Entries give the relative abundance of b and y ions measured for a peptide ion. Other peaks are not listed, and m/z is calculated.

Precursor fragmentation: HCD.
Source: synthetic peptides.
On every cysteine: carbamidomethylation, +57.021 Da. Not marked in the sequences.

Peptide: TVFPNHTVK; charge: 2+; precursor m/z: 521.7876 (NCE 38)
147.113 | 28 y1
201.123 | 100 b2
246.181 | 6 y2
299.669 | 2 y5^2
347.229 | 16 y3
348.192 | 51 b3
421.730 | 16 y7^2
484.288 | 36 y4
598.331 | 29 y5
695.383 | 98 y6
842.452 | 46 y7

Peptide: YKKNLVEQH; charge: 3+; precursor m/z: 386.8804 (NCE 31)
156.077 | 100 y1
256.627 | 3 y4^2
267.655 | 3 b4^2
284.135 | 10 y2
292.166 | 7 b2
324.197 | 8 b5^2
373.732 | 4 b6^2
413.178 | 39 y3
420.261 | 2 b3
434.238 | 11 y7^2
498.285 | 24 y8^2
502.282 | 3 b8^2
512.246 | 25 y4
534.303 | 10 b4
625.330 | 6 y5
647.388 | 9 b5
739.373 | 8 y6

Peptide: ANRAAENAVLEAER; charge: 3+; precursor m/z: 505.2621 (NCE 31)
175.119 | 7 y1
186.087 | 2 b2
304.162 | 2 y2
307.156 | 1 b6^2
309.166 | 7 y5^2
358.701 | 2 y6^2
364.178 | 11 b7^2
375.199 | 20 y3
399.696 | 22 b8^2
413.226 | 2 b4
484.263 | 6 b5
504.241 | 42 y4
505.773 | 7 b10^2
613.305 | 10 b6
617.325 | 100 y5
716.394 | 23 y6
727.348 | 18 b7
787.431 | 4 y7
798.385 | 55 b8
897.454 | 16 b9

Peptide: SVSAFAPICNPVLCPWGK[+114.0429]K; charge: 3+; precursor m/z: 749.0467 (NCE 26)
147.113 | 2 y1
187.108 | 30 b2
274.140 | 9 b3
345.177 | 8 b4
365.206 | 5 y5^2
389.251 | 2 y2
445.221 | 3 y6^2
446.272 | 10 y3
492.245 | 6 b5
501.763 | 1 y7^2
563.282 | 6 b6
599.824 | 5 y9^2
632.351 | 4 y4
656.845 | 2 y10^2
729.404 | 38 y5
736.860 | 4 y11^2
793.403 | 1 y12^2
841.929 | 100 y13^2
877.447 | 47 y14^2
889.435 | 22 y6
950.982 | 25 y15^2
986.500 | 9 y16^2
1002.519 | 18 y7
1030.016 | 42 y17^2
1047.493 | 4 b10
1101.587 | 2 y8
1198.640 | 13 y9
1243.614 | 1 b12
1312.683 | 5 y10
1472.714 | 4 y11
1682.851 | 5 y13

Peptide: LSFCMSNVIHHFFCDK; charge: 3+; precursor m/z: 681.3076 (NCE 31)
147.113 | 10 y1
201.123 | 43 b2
262.140 | 11 y2
348.192 | 2 b3
422.170 | 24 y3
427.187 | 7 y6^2
495.716 | 15 y7^2
508.222 | 1 b4
552.258 | 8 y8^2
569.239 | 25 y4
601.792 | 6 y9^2
658.814 | 14 y10^2
702.330 | 58 y11^2
716.307 | 28 y5
767.850 | 94 y12^2
840.338 | 1 b7
847.865 | 100 y13^2
853.366 | 43 y6
921.400 | 57 y14^2
964.916 | 49 y15^2
990.425 | 43 y7
1103.509 | 25 y8
1202.578 | 5 y9
1316.620 | 6 y10
1403.652 | 8 y11
1534.693 | 2 y12

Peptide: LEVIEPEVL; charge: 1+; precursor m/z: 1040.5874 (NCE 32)
132.102 | 4 y1
231.170 | 15 y2
243.134 | 72 b2
342.202 | 76 b3
360.213 | 3 y3
455.286 | 16 b4
457.266 | 100 y4
584.329 | 9 b5
586.308 | 5 y5
681.382 | 4 b6
810.424 | 3 b7

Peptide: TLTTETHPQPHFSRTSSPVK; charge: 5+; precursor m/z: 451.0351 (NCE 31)
147.113 | 52 y1
215.139 | 33 b2
246.181 | 2 y2
316.187 | 1 b3
343.234 | 12 y3
414.891 | 3 y11^3
431.243 | 6 y8^2
464.230 | 2 b12^3
489.928 | 21 y13^3
504.777 | 13 y9^2
535.615 | 23 y14^3
546.277 | 2 b5
569.297 | 11 y15^3
573.307 | 18 y10^2
612.311 | 23 y16^3
621.833 | 100 y11^2
645.994 | 44 y17^3
647.325 | 5 b6
679.676 | 9 y18^3
685.862 | 5 y12^2
717.371 | 9 y19^3
734.389 | 99 y13^2
739.357 | 2 b13^2
802.918 | 9 y14^2
853.442 | 5 y15^2
861.479 | 6 y8
881.436 | 2 b8
1008.547 | 10 y9
1242.659 | 12 y11

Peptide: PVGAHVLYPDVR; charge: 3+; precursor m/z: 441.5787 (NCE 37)
175.119 | 17 y1
197.128 | 3 b2
231.627 | 16 b5^2
243.637 | 3 y4^2
254.150 | 5 b3
274.187 | 100 y2
281.161 | 7 b6^2
325.187 | 8 b4
389.214 | 4 y3
462.246 | 36 b5
486.267 | 13 y4
561.314 | 9 b6
649.330 | 11 y5
674.398 | 2 b7
762.414 | 18 y6
861.483 | 8 y7